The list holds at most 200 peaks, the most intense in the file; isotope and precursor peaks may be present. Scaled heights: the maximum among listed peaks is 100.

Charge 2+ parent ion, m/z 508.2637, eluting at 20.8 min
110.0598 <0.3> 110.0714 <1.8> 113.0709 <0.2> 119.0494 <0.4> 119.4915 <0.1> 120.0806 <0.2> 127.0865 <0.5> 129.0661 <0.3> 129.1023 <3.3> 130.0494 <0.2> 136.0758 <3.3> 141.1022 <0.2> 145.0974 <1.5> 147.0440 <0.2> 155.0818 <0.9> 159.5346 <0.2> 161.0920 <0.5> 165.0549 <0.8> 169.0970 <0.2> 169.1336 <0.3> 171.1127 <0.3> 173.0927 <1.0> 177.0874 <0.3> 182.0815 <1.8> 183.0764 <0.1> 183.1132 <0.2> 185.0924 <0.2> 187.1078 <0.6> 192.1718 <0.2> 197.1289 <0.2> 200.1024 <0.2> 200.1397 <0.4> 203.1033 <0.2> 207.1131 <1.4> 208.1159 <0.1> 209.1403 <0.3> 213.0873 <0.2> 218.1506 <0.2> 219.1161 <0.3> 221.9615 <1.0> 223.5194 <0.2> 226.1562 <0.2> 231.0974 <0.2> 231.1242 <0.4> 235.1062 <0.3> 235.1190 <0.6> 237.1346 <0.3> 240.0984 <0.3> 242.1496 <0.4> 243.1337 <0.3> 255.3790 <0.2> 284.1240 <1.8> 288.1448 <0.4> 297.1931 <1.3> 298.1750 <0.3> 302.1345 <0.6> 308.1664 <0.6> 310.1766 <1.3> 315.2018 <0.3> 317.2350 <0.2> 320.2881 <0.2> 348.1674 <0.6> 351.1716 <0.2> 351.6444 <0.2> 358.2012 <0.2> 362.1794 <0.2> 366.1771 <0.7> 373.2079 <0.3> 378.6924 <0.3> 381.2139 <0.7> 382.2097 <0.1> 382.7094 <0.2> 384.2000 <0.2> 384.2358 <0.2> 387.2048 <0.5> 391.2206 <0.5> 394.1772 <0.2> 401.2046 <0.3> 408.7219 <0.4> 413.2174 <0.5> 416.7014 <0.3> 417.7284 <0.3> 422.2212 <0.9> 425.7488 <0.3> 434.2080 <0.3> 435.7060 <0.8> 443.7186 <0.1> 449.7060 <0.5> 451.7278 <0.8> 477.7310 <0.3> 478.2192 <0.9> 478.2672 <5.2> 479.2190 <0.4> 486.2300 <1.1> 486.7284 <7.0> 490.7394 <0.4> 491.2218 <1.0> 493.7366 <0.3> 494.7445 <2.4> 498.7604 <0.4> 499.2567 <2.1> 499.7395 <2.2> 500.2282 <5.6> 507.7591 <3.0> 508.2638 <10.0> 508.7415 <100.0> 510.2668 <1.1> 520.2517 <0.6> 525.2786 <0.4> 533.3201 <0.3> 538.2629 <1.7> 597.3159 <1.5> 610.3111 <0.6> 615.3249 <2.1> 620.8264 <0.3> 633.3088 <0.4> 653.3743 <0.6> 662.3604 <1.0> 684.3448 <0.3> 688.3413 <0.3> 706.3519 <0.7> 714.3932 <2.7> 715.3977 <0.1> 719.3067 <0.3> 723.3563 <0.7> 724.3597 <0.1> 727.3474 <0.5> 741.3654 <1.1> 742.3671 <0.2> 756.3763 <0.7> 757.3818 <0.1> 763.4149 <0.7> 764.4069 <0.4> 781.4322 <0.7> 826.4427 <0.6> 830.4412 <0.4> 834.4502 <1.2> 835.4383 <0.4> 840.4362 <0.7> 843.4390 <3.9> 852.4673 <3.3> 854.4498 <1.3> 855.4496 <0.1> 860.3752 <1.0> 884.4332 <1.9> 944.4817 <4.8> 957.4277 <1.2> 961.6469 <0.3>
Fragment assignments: [(110.07, "imm. H"), (136.08, "imm. Y"), (141.10, "int(PA-28)"), (145.10, "a2"), (155.08, "b2-18"), (169.10, "int(PA)"), (173.09, "b2"), (182.08, "y1"), (200.14, "int(AK)"), (203.10, "int(TE-28)"), (209.14, "int(VH-28)"), (213.09, "int(TE-18)"), (231.10, "int(TE)"), (231.12, "y4-17^2"), (235.12, "int(HP)"), (237.13, "int(VH)"), (284.12, "b3-18"), (297.19, "int(PAK)"), (302.13, "b3"), (308.17, "y5^2"), (310.18, "y2"), (348.17, "int(EVH-18)"), (366.18, "int(EVH)"), (373.21, "a4"), (381.21, "y3"), (401.20, "b4"), (408.72, "b8-18^2"), (413.22, "y7-18^2"), (417.73, "b8^2"), (422.22, "y7^2"), (478.27, "y4"), (499.26, "parent-18^2"), (508.26, "parent^2"), (510.27, "a5"), (520.25, "b5-18"), (538.26, "b5"), (615.32, "y5"), (688.34, "b7-18"), (706.35, "b7"), (714.39, "y6"), (715.40, "y6+i"), (834.45, "b8"), (843.44, "y7"), (944.48, "y8")]
Match: ATEVHPAKY
Probability: 0.99
Mods: none; Molecular formula: C46H70N12O14; Monoisotopic mass: 1014.5134 Da; Intensity explained: 26%; Residues whose order the peaks leave open: none
Another precursor seems to contribute: YAQKHQQL, 2+, precursor 508.27. Ions: b2 235.11, y4 525.28, y5 653.37, b6 756.38, y6 781.43, y7 852.47, b7 884.43

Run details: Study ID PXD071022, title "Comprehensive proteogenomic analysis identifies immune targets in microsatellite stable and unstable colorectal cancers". Biological source: Homo sapiens. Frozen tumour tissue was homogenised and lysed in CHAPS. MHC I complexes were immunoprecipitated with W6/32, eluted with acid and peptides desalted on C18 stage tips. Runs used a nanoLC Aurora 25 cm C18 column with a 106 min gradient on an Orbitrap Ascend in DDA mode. Sample details: material: primary tumor tissue (colon); clinical group: colorectal adenocarcinoma; extract: HLA class I peptides (W6/32 immunoprecipitation). Digestion enzyme: none used. MS/MS acquired on Orbitrap Ascend.